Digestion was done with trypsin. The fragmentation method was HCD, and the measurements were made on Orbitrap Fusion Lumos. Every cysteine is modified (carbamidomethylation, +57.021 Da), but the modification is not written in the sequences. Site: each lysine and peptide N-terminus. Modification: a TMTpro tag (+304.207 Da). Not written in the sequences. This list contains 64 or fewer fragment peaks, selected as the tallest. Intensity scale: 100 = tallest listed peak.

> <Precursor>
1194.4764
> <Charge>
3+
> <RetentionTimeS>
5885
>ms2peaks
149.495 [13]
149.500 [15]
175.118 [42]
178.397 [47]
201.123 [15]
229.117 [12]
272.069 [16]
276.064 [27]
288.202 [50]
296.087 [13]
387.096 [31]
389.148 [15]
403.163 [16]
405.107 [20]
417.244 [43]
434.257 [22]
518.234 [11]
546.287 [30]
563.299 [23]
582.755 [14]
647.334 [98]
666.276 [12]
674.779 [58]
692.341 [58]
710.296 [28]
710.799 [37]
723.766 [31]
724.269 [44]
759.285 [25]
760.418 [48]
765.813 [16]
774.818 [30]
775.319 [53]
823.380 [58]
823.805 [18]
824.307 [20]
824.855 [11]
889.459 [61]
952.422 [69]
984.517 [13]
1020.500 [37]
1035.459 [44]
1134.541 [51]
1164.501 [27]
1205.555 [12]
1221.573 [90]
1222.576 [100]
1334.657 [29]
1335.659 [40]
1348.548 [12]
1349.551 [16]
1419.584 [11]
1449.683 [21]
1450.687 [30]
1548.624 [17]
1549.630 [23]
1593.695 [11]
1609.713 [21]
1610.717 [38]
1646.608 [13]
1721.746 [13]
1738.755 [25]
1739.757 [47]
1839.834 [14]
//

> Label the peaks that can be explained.
y(1) at 175.118; y(2) at 288.202; y(3) at 417.244; y(4) at 546.287; y(5) at 647.334; y(6) at 760.418; y(7) at 889.459; y(8) at 1020.500; y(9) at 1134.541; y(10) at 1221.573; y(11) at 1334.657; y(12) at 1449.683; y(13) at 1609.713; y(14) at 1738.755; b(1) at 434.257; b(2) at 563.299; b(3) at 692.341; b(4) at 823.380; b(5) at 952.422; b(6)-98 at 1035.459; b(7)-98 at 1164.501; b(11)-98 at 1646.608; internal LS at 201.123; internal EV at 229.117; internal CD at 276.064; internal ECD-18 at 387.096; internal VEC at 389.148; internal ECD at 405.107; y(10) M+1 at 1222.576; y(11) M+1 at 1335.659; y(12) M+1 at 1450.687; y(13) M+1 at 1610.717; y(14) M+1 at 1739.757

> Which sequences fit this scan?
EEEMET[Phospho]ES[Phospho]DAEVECDLSNMEITEELR (0.99)